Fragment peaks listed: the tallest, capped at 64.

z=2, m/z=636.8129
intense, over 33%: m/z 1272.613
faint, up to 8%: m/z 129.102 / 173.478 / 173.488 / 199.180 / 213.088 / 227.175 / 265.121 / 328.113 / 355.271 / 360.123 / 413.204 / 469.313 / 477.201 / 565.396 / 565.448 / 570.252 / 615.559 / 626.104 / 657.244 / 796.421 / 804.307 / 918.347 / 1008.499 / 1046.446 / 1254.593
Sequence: ILKNPDDPDM(+15.99)V (confidence 0.99)
Chemical formula: C54H89N13O20S
Calculated mass: 1271.6068 Da
Mass error: +3.5 ppm
Share of listed intensity explained: 83%
Protein: Filaggrin (FLG, P20930)
Protein positions: 44-54
Observed mass: 1271.611 Da
Peak identities:
265.121 y2 +M(+15.99)V
477.201 y4 +PD
804.307 y7 +PDD
918.347 y8 +N
1046.446 y9 +K
227.175 b2 +IL
355.271 b3 +K
469.313 b4 +N
796.421 b7 +PDD
1008.499 b9 +PD
413.204 y4-CH4SO
199.180 a2
1272.613 precursor

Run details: Biological source: Homo sapiens. The sample: run type: fraction series; strain: SK-N-MC expressing HLA-A*02:01; material: cells; health: Ewing sarcoma; treatment: untreated; extract: HLA class I peptides (bb7.2 immunoprecipitation); fraction: 2. Which protease was used? None; the peptides were measured undigested. The measurements were made on Orbitrap Fusion.